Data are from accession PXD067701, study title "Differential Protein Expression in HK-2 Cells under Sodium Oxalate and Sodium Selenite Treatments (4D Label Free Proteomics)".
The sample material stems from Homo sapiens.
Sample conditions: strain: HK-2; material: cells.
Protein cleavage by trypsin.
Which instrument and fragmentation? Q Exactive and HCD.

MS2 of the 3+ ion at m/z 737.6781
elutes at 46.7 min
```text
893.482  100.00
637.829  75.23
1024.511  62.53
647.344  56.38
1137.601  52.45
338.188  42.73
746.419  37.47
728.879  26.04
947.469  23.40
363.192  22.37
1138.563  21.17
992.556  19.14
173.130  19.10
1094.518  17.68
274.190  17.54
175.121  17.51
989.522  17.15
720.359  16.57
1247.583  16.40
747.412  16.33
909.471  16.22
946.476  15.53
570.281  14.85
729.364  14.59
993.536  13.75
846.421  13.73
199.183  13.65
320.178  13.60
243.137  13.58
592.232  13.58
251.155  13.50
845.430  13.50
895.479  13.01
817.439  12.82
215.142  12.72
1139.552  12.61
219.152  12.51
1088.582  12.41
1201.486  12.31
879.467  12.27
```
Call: ENDENC[Carbamidomethyl]GPTTTVFVGNISEK
Confidence in the match: 0.90
Modified residues: carbamidomethylation on C6; Theoretical neutral mass: 2209.9797 Da; Intensity explained: 25%; Cleavages seen: 5 of 19; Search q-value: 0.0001; From protein: RNA-binding protein 25 (RBM25, P49756); Residues: 78-97; Taxon: Homo sapiens; Measured neutral mass: 2210.012 Da; Order not fixed by the main ion series: E1-T11, G15-I17, S18-K20
Peaks accounted for: y3 363.192, y6 647.344, y7 746.419, y8 893.482, y9 992.556